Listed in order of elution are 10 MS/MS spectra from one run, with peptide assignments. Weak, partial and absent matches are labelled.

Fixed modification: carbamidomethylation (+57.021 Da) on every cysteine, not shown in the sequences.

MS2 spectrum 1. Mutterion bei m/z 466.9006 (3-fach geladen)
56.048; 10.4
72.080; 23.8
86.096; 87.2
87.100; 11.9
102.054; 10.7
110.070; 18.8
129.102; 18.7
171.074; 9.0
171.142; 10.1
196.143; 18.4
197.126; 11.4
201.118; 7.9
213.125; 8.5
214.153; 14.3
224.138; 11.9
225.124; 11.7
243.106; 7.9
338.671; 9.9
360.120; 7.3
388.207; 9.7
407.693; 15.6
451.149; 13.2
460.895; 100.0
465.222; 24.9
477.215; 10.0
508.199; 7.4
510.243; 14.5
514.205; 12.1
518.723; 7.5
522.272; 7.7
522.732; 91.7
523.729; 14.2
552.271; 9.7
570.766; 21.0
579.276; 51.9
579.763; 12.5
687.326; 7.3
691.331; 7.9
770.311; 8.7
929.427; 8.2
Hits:
1. QLIN(+0.98)SHVEDNTK, weak
Peak assignments:
929.427 → y8
465.222 → y8²⁺
522.732 → y9²⁺
579.276 → y10²⁺
129.102 → y1-H2O
687.326 → y6-H2O
570.766 → y10-NH3²⁺
224.138 → b2-H2O
225.124 → b2-NH3
338.671 → b6-H2O²⁺
388.207 → b7-H2O²⁺
510.243 → b9-H2O²⁺
214.153 → a2
460.895 → parent-H2O³⁺
72.080 → immonium V
86.096 → immonium L/I
102.054 → immonium E
110.070 → immonium H
87.100 → immonium L/I iso1

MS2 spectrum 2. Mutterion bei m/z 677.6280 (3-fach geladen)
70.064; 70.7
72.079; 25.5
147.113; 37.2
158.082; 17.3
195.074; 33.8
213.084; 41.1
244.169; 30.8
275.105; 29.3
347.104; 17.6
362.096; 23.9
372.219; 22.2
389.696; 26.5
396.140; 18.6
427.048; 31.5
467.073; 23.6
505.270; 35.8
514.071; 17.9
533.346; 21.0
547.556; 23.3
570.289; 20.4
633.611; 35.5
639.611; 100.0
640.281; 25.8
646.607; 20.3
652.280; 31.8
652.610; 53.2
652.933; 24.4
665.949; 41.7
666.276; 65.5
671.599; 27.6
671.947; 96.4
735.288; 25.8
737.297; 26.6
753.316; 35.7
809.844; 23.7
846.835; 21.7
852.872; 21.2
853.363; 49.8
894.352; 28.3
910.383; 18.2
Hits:
1. NPDSLSSQEAVSYQDQPK, carrying a potassium ion in place of a proton (+37.956 Da) at an undetermined site, very weak
Peak assignments:
147.113 → y1
244.169 → y2
372.219 → y3
389.696 → y6²⁺
852.872 → y15²⁺
910.383 → y16²⁺
639.611 → y17³⁺
195.074 → b2-NH3
671.947 → parent-NH3³⁺
70.064 → immonium P
72.079 → immonium V

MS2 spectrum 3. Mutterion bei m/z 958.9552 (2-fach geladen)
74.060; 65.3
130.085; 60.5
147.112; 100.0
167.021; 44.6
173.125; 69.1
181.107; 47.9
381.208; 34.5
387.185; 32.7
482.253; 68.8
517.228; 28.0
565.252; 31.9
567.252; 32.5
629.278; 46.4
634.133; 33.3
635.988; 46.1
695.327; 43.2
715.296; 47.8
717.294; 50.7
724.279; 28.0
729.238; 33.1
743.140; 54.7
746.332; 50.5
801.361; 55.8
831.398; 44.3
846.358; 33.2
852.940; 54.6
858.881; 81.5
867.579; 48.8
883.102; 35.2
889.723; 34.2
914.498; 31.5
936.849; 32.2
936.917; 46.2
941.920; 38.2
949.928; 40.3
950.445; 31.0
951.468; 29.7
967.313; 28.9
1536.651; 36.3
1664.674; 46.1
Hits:
1. TVDASENINPGDTVTFSK + a sodium ion in place of a proton (+21.982 Da) (site open), very weak
Peak assignments:
147.112 → y1
381.208 → y3
482.253 → y4
801.361 → y15²⁺
858.881 → y16²⁺
387.185 → b4
717.294 → b7
1536.651 → b15
130.085 → y1-NH3
74.060 → a1
173.125 → a2
949.928 → parent-H2O²⁺

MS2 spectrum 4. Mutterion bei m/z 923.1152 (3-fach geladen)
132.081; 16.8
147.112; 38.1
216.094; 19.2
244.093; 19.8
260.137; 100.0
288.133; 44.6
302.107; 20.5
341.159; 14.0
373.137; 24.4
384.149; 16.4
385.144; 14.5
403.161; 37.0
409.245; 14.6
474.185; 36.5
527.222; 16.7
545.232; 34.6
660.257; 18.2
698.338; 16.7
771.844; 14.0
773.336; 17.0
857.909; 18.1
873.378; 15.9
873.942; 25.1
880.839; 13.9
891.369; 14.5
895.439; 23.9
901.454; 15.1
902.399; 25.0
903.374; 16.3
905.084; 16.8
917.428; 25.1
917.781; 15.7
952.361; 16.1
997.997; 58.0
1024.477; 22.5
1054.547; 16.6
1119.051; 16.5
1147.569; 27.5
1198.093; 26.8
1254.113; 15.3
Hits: not identified

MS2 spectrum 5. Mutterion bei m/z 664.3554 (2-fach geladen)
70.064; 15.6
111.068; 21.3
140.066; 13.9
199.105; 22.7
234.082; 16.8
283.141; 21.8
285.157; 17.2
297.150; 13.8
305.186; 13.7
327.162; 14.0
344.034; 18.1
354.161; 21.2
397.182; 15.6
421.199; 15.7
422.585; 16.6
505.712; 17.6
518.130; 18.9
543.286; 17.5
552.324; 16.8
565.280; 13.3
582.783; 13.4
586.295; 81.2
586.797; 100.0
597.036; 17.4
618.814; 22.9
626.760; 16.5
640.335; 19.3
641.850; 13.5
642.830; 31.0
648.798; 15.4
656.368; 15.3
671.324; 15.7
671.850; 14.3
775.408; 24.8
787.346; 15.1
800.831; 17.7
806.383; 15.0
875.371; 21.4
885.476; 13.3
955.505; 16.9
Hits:
1. EEIADILGGGPQK isolated at M+1, weak
Peak assignments:
543.286 → y6
656.368 → y7
955.505 → y10
671.324 → b6
354.161 → b3-H2O
70.064 → immonium P

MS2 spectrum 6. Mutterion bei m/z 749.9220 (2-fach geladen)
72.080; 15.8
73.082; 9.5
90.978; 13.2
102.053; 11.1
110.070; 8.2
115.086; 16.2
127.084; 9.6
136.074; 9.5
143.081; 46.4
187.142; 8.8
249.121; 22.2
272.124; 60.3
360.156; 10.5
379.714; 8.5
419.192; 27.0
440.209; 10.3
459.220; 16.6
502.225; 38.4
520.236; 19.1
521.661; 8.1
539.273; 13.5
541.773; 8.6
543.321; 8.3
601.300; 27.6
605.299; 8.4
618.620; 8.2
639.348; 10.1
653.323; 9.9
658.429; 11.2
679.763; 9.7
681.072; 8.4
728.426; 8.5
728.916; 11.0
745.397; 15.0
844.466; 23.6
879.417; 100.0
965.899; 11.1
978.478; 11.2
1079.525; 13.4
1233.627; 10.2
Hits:
1. VLDK(+43.01)GVVVDVWAR, very weak
2. (+43.01)-VLDKGVVVDVWAR, very weak
Too few site-determining ions to place the modification firmly.
Peak assignments for the leading candidate:
745.397 → y6
844.466 → y7
539.273 → b5-NH3
72.080 → immonium V

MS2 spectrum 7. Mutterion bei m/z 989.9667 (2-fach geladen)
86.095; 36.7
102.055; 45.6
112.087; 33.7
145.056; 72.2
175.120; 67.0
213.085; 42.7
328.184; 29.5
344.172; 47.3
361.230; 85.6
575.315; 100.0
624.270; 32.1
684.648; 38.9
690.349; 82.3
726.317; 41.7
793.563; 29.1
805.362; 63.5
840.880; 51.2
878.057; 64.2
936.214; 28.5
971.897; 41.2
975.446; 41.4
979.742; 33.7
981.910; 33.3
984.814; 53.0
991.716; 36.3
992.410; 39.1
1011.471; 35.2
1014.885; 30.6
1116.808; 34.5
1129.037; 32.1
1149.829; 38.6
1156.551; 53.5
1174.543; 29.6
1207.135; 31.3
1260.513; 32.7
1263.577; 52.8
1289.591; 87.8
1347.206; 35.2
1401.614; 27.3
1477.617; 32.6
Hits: no peptide assigned

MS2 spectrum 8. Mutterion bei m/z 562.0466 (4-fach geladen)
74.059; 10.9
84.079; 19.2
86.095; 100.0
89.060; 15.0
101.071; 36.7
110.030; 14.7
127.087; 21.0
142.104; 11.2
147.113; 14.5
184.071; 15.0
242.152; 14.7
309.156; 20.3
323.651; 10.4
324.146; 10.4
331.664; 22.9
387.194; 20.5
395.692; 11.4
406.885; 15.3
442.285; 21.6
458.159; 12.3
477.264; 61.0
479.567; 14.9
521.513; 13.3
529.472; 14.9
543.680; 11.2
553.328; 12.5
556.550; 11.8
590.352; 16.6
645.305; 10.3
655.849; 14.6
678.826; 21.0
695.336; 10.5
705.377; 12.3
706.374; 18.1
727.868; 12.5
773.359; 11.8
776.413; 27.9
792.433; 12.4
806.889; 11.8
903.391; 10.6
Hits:
1. MRDELQQVK(+43.01)QGIADLTTQK, weak
Peak assignments:
147.113 → y1
74.059 → y1²⁺
477.264 → y4
590.352 → y5
705.377 → y6
776.413 → y7
645.305 → b5
773.359 → b6
678.826 → b11²⁺
792.433 → y14-NH3²⁺
242.152 → int(GIA)
84.079 → immonium K-NH3
86.095 → immonium L/I
101.071 → immonium Q

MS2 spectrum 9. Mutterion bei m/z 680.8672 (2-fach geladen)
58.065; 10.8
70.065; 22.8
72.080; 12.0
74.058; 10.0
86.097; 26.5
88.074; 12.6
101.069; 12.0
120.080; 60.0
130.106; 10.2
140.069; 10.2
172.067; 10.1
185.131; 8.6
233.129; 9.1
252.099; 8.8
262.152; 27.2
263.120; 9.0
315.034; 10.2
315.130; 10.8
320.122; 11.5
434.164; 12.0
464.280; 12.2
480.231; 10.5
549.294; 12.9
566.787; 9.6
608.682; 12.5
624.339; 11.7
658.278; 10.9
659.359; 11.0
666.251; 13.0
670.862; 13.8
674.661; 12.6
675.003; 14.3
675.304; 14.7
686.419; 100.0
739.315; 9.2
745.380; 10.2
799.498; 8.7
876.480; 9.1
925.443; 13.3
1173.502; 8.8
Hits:
1. (+43.01)-AFGDQIPTLLSR, very weak
Peak assignments:
262.152 → y2
686.419 → y6
799.498 → y7
464.280 → y8²⁺
434.164 → b4
675.304 → b6
658.278 → b6-NH3
320.122 → int(FGD)
70.065 → immonium P
86.097 → immonium L/I
101.069 → immonium Q
120.080 → immonium F

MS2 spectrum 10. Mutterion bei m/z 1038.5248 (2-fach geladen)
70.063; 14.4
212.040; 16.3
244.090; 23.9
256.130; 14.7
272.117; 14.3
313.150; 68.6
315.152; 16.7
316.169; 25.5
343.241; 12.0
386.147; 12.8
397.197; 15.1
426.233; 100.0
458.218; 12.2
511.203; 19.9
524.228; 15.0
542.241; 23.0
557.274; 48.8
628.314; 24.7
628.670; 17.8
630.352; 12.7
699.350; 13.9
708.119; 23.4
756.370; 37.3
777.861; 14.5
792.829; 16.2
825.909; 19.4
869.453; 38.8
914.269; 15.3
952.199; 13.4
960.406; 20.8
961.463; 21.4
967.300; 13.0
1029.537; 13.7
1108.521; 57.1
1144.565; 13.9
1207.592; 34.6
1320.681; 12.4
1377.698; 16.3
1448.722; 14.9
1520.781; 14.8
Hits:
1. (+27.99)-NLGLMAAGLVFDDTGGVLER, strong
Peak assignments:
630.352 → y6
961.463 → y9
1108.521 → y10
1207.592 → y11
1320.681 → y12
1377.698 → y13
1448.722 → y14
825.909 → y16²⁺
256.130 → b2
313.150 → b3
426.233 → b4
557.274 → b5
628.314 → b6
699.350 → b7
756.370 → b8
869.453 → b9
316.169 → int(LMA)

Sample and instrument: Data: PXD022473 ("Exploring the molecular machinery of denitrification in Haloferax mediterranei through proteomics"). Sample from Haloferax mediterranei ATCC 33500. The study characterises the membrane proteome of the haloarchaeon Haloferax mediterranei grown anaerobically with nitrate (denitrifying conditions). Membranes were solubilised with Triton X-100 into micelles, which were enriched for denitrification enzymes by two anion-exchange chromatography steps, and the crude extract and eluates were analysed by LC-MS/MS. Sample conditions: strain: R-4 (ATCC 33500); material: membrane fraction (detergent micelles); genotype: wild type; treatment: anaerobic with 50 mM nitrate (denitrifying); time: 6 days anaerobic incubation; medium: 20% salt water with 0.5% yeast extract; extract: Triton X-100 solubilised membrane proteins; method: reversed-phase peptide LC, positive ESI QTOF, Auto MS/MS. The protease here was trypsin. Fragmentation used: CID.